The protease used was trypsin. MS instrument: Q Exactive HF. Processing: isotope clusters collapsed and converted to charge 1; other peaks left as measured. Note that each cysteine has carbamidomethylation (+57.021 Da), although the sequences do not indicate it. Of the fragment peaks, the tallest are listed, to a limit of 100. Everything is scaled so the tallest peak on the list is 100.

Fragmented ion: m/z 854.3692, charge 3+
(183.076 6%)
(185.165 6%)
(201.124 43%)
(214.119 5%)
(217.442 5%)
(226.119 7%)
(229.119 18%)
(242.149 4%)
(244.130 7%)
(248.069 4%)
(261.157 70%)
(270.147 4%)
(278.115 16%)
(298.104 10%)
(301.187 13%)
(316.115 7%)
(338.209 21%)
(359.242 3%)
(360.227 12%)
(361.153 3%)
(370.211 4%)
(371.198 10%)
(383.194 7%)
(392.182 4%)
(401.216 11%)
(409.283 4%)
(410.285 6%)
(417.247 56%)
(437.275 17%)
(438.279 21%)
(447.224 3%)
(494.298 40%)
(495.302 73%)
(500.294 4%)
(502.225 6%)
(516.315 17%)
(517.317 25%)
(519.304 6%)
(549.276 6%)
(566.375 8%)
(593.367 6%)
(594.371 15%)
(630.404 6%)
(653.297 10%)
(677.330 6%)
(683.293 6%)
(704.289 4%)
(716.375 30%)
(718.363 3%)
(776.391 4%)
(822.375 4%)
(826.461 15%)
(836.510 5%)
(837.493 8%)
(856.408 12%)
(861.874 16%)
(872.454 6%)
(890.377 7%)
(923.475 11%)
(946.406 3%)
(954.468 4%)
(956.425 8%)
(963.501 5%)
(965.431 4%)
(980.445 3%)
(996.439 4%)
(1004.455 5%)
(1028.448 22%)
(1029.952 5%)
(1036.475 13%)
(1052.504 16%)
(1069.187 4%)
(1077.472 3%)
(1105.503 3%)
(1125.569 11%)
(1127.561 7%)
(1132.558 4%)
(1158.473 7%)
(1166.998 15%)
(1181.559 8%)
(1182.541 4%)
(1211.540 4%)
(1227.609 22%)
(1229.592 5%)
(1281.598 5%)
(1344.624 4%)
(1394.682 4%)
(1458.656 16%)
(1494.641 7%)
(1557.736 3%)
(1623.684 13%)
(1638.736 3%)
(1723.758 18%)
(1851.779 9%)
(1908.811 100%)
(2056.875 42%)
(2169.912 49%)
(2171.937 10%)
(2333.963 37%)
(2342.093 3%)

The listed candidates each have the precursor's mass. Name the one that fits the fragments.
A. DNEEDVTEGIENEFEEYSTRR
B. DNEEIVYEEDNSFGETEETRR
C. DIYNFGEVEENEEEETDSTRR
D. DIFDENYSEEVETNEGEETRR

Answer: C

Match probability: 0.99
Labelled peaks: 1908.811 (y(16)), 2169.912 (y(18)), 201.124 (a(2)), 1028.448 (y(17) 2+), 229.119 (b(2)), 861.874 (y(14) 2+), 1166.998 (y(19) 2+), 1623.684 (y(13)), 653.297 (b(5)), 1851.779 (y(15)), 1494.641 (y(12)), 1158.473 (y(19)-NH3 2+), 519.304 (y(4)), 683.293 (y(11) 2+), 392.182 (b(3)), 946.406 (y(16)-NH3 2+)